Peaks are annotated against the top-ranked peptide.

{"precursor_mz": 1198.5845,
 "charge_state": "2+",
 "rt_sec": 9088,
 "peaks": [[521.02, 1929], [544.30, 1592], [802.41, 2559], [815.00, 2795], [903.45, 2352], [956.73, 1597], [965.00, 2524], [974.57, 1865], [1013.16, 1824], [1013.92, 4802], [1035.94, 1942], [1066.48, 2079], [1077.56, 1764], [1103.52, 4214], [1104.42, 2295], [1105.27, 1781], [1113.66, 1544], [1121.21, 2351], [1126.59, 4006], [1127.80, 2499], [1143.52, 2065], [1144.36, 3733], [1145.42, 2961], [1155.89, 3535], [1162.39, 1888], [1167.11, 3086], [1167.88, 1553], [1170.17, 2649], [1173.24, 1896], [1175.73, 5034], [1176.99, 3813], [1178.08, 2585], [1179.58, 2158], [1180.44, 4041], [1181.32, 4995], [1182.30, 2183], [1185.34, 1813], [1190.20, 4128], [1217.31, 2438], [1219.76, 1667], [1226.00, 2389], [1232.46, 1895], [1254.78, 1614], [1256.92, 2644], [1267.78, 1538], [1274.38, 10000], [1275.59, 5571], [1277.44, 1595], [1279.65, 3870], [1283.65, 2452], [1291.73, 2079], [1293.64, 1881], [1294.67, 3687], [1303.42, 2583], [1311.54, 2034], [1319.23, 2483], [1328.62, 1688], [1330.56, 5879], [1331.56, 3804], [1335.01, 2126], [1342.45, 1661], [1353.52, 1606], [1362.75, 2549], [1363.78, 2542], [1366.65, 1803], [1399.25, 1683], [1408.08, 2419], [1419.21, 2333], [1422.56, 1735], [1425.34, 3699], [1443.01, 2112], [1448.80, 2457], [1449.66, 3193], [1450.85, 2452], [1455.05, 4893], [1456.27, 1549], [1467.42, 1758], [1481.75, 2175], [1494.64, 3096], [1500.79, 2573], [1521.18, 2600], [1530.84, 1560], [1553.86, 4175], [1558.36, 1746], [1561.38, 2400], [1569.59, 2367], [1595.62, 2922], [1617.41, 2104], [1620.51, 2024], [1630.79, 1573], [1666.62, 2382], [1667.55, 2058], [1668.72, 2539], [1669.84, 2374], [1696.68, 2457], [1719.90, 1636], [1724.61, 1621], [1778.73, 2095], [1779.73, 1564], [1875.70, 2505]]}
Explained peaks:
m/z 802.41: y7
m/z 903.45: y8 +T
m/z 1066.48: y9 +Y
m/z 1179.58: y10 +L
m/z 1293.64: y11 +N
m/z 1422.56: y12 +E
m/z 1553.86: y13 +M
m/z 544.30: b3 +[TMT6plex]-EGQ
m/z 974.57: b7
m/z 1103.52: b8 +E
m/z 1330.56: b10 +NL
m/z 1778.73: b14
m/z 1104.42: b8 isotope
m/z 1331.56: b10 isotope
m/z 1779.73: b14 isotope
Possible sequences:
#1 [TMT6plex]-EGQNANMENLYTALQSIDR	90%
Modifications: a TMT 6/10/11-plex tag on the N-terminus
Molecular formula: C97[13C]4H163N28[15N]O36S
Calculated mass: 2395.1641 Da
Mass error: -4.0 ppm
Intensity explained: 15%
Bonds covered: 9 of 18
Protein match: Ankyrin-1 (ANK1, P16157)
Location: 1458-1476
Measured neutral mass: 2395.154 Da

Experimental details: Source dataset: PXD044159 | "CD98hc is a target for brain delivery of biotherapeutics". The sample material stems from Homo sapiens. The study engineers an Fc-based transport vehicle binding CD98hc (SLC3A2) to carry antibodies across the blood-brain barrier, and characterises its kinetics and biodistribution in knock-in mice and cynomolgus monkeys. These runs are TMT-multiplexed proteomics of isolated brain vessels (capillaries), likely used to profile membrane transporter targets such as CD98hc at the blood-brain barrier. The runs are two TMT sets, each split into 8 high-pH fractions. The digesting enzyme was trypsin. The measurements used Orbitrap Fusion as the mass spectrometer and CID for fragmentation. MS2 resolution: low (0.5 m/z tolerance).